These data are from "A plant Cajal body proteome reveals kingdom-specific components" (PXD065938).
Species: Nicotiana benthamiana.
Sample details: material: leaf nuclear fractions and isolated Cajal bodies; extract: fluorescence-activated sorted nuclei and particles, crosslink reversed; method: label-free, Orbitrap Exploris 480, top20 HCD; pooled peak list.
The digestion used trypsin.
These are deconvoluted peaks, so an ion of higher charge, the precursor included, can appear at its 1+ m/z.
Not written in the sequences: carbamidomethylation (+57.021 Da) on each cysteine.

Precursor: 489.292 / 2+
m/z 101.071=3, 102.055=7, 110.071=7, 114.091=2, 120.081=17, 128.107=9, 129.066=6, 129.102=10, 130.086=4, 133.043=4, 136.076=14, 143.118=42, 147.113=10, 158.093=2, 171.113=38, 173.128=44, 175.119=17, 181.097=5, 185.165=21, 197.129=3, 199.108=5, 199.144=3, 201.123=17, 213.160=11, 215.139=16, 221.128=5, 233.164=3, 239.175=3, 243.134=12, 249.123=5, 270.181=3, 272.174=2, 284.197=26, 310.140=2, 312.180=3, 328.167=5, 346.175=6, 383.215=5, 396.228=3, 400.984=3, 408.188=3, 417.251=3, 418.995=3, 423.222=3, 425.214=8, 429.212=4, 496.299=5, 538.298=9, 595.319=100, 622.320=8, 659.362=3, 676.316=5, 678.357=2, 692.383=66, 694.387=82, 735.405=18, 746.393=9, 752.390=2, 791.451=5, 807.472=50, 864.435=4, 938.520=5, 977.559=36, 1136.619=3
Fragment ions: 175.119 y1, 425.214 y3, 538.298 y4, 595.319 y5, 694.387 y6, 807.472 y7, 171.113 b2, 284.197 b3, 158.093 y1-NH3, 408.188 y3-NH3, 143.118 a2, 173.128 internal IS-CO, 185.165 internal VI-CO, 201.123 internal IS, 213.160 internal VI, 270.181 internal IVG, 136.076 immonium Y
Interpretation: AVIVGISYR 99%
Chemical formula: C45H76N12O12
Matched intensity: 58%
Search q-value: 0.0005
Neutral mass: 976.569 Da
Order taken from the database: A1-V2, S7-Y8